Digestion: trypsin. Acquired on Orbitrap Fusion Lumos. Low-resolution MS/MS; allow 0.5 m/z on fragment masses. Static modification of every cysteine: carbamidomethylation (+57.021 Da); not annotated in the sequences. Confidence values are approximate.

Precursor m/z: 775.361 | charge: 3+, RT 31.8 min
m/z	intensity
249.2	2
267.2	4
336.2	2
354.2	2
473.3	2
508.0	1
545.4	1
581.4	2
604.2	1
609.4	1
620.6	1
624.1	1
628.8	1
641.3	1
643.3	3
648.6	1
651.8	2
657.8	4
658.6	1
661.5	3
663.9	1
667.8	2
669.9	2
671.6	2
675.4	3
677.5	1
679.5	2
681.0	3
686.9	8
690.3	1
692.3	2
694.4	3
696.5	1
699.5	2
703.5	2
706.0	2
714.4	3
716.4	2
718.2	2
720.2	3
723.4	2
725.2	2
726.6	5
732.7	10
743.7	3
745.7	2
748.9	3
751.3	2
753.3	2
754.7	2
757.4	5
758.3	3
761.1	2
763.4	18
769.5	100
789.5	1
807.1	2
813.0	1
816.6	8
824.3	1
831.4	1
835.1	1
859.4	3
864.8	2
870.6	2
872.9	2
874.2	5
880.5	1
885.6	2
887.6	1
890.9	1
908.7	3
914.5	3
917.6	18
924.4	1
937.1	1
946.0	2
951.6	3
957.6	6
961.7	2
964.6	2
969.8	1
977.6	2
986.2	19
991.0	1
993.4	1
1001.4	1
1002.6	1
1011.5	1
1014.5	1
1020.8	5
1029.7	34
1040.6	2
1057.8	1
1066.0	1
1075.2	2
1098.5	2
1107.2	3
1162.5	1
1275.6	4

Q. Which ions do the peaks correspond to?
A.
ion	m/z
b2	267.2
b3	354.2
y19+++	686.9
y20+++	732.7
prec-H2O+++	769.5
y15++	816.6
y16++	874.2
y17++	917.6
y18++	986.2
y19++	1029.7

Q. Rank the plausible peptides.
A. EHSHSDMSAAKERSPEEVAAR, probability 0.99